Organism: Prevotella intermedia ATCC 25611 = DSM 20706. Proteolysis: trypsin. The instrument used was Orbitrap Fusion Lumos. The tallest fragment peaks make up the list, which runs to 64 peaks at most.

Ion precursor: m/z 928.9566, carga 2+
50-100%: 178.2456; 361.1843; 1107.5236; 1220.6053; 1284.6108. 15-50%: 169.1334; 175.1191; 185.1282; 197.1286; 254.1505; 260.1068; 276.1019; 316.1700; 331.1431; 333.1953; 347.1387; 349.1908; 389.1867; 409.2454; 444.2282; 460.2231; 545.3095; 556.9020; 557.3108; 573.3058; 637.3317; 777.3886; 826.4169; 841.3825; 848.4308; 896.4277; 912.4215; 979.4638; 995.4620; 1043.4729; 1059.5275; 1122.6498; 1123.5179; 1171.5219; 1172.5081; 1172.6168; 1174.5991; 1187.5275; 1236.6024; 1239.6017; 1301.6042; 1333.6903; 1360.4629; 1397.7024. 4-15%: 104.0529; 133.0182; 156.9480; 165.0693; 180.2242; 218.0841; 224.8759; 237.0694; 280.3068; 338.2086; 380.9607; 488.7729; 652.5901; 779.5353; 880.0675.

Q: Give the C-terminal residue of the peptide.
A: Arginine, R.

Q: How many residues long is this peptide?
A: Peptide length = 16 residues.

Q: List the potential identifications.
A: LAM(ox)QIIQMAGM(ox)YLGER
Certainty: 0.90
Also possible: LAM(ox)QIIQM(ox)AGMYLGER 0.05
Too few site-determining ions to place the modification firmly.

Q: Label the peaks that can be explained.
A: {"immonium M": 104.0529, "y1": 175.1191, "b2": 185.1282, "internal MAG": 260.1068, "internal AGM(ox)": 276.1019, "internal QMA": 331.1431, "internal AM(ox)Q": 347.1387, "y3": 361.1843, "internal M(ox)QI": 389.1867, "internal IQMA": 444.2282, "b4": 460.2231, "a5": 545.3095, "b5": 573.3058, "y5": 637.3317, "y7-CH4SO": 777.3886, "y7": 841.3825, "y8-CH4SO": 848.4308, "y8": 912.4215, "y9-CH4SO": 979.4638, "y9": 1043.4729, "y10-CH4SO": 1107.5236, "y10": 1171.5219, "b11": 1220.6053, "y11": 1284.6108, "y12-CH4SO": 1333.6903, "y12": 1397.7024}